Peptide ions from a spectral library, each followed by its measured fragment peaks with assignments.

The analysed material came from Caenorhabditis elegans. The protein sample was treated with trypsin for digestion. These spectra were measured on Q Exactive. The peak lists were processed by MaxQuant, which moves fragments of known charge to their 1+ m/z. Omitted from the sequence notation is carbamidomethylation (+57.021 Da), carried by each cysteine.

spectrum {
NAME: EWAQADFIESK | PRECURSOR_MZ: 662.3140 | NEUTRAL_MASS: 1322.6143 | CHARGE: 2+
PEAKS
    147.113		222 [y1]
    157.060		394
    173.128		514
    196.640		135
    200.102		151 [int AQ]
    234.145		444 [y2]
    240.098		220
    248.721		171
    270.122		258
    288.133		273 [a2]
    298.116		214 [b2-H2O]
    363.187		135 [y3]
    415.663		146
    436.949		153
    738.347		260
    766.320		327
    809.408		999 [y7]
    920.442		191 [y8-NH3]
    1008.496		627 [y9]
    1012.804		156
}
Conf.: 99%

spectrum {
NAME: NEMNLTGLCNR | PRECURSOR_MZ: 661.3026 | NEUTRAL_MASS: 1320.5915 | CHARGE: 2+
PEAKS
    142.060		145
    152.057		999
    155.317		55
    159.092		90
    175.118		147 [y1]
    216.097		316 [a2]
    235.144		61
    244.093		546 [b2]
    248.573		58
    248.691		59
    309.968		101
    312.050		71
    343.165		59
    347.355		56
    375.130		145 [b3]
    378.894		57
    383.546		58
    441.982		56
    442.191		60
    560.277		833
    602.263		102 [b5]
    619.298		460 [y5]
    626.265		72
    640.940		84
    650.268		62
    655.616		480
    659.347		233
    720.346		697 [y6]
    802.487		110
    822.406		155
    833.435		294 [y7]
    838.390		65
    849.373		69
    859.863		113
    882.390		70
    947.461		457 [y8]
    994.762		70
    1078.513		289 [y9]
    1131.511		85
    1385.064		70
}
Conf.: 99%

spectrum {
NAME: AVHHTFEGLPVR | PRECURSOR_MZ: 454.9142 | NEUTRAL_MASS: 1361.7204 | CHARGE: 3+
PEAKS
    143.118		453 [a2]
    147.113		439
    158.092		139 [y1-NH3]
    169.133		91 [int PV-CO]
    171.113		136 [b2]
    175.119		531 [y1]
    186.124		242 [y3(2+)]
    187.108		226
    189.087		107
    197.128		168 [int PV]
    201.123		149
    209.103		38
    216.098		37
    229.117		39
    235.120		52
    239.115		77 [int HT]
    252.098		51
    269.125		50
    273.644		49 [b5(2+)]
    274.187		61 [y2]
    275.125		275 [int HH]
    303.652		38
    307.142		59
    308.117		59
    308.172		42 [b3]
    310.176		43
    314.137		56
    333.180		265
    349.183		125
    354.214		126 [y3-NH3]
    371.240		999 [y3]
    407.226		91
    445.230		93 [b4]
    452.188		62
    490.260		47
    496.251		274
    509.713		48
    528.275		41
    535.242		102
    541.346		467 [y5]
    546.277		85 [b5]
    568.748		303
    579.306		68
    587.809		60 [y10-H2O(2+)]
    607.280		41
    624.279		364
    624.767		51
    641.331		45
    652.378		45 [y6-H2O]
    670.388		234 [y6]
    676.377		52
    692.334		105
    693.367		244
    795.398		53
    817.454		151 [y7]
    879.402		66
    879.410		173 [b8]
    918.507		110 [y8]
    956.362		193
    1037.551		111 [y9-H2O]
    1043.511		46
    1091.431		88
    1119.434		166
    1265.534		899
}
Conf.: 99%

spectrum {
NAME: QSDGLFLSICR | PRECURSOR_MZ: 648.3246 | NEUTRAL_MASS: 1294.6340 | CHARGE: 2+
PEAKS
    175.118		295 [y1]
    199.072		114 [b2-NH3]
    272.174		160
    318.122		79 [y2-NH3]
    371.117		360 [b4-NH3]
    448.236		76 [y3]
    535.264		360 [y4]
    560.271		82
    702.880		76
    751.873		75
    795.418		999 [y6]
    828.454		157
    965.522		96 [y8]
    994.857		86
    998.554		174
    1277.629		338
}
Conf.: 99%

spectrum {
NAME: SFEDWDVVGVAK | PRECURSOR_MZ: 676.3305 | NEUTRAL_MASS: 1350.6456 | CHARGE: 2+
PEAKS
    147.112		31 [y1]
    152.056		82
    159.092		28 [imm W]
    162.091		19
    207.113		999 [a2]
    211.717		14
    218.150		124 [y2]
    227.068		15
    227.245		16
    234.123		20
    235.108		255 [b2]
    298.132		16
    304.160		17
    317.218		19 [y3]
    374.239		140 [y4]
    473.306		106 [y5]
    546.183		25 [int EDWD]
    572.376		45 [y6]
    687.403		117 [y7]
    750.880		17
    873.477		109 [y8]
    942.260		22
    988.505		96 [y9]
    1099.561		19
    1117.554		123 [y10]
    1178.574		18
}
Conf.: 99%